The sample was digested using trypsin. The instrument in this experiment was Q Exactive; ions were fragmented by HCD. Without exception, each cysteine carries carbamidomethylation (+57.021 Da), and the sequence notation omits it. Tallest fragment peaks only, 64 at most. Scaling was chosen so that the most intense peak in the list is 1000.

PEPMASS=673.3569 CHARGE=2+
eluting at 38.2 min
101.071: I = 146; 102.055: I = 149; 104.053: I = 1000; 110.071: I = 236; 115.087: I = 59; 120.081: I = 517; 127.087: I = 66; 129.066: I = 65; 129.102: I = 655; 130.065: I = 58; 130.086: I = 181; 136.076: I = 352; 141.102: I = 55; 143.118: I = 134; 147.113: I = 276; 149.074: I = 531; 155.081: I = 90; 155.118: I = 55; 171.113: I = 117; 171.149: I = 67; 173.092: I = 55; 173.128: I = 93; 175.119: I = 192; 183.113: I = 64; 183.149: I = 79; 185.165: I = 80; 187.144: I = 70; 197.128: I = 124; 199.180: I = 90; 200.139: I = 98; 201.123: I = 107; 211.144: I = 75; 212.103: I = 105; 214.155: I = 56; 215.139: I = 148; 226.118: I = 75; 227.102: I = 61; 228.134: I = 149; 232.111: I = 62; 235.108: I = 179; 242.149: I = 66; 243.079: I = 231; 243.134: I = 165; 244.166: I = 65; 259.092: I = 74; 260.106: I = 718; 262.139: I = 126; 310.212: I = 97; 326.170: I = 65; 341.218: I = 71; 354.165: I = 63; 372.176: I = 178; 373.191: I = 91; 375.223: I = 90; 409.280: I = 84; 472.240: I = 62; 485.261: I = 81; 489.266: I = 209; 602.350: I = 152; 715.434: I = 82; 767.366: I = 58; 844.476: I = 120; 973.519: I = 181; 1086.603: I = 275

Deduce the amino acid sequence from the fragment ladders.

The precursor ion at m/z 673.3569 carries charge 2+, so its neutral mass is 1344.699 Da.

y ions in order from the C-terminus, measured from water plus a proton (19.018):
y1 147.113: +128.095 = K
y2 262.139: +115.026 = D
y3 375.223: +113.084 = L/I
y4 489.266: +114.043 = N
y5 602.350: +113.084 = L/I
y6 715.434: +113.084 = L/I
y7 844.476: +129.042 = E
y8 973.519: +129.043 = E
y9 1086.603: +113.084 = L/I
What remains between the final y ion and the whole peptide (MH+)? 259.10 = a mass that would fit C(+57.02) + V, or M + Q

b-ion ladder, read starting at the N-terminus, from a single proton (1.007):
b2 260.106: +259.099 = a mass that would fit C(+57.02) + V, or M + Q
b3 373.191: +113.085 = L/I

Partial sequence: [gap 259.099]LEELLNLDK. I and L are not distinguished.

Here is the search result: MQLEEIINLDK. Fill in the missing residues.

Gap 259.099 -> MQ (259.099)
The whole peptide comes to 1344.696 Da, against 1344.699 measured.

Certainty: 0.99
Fragment assignments:
101.07,imm Q
102.06,imm E
104.05,imm M
129.10,y1-H2O
130.09,y1-NH3
147.11,y1
232.11,a2
243.08,b2-NH3
260.11,b2
262.14,y2
341.22,int. IIN
354.17,int. LEE-H2O
372.18,int. LEE
373.19,b3
375.22,y3
472.24,y4-NH3
485.26,int. LEEI
489.27,y4
602.35,y5
715.43,y6
844.48,y7
973.52,y8
1086.60,y9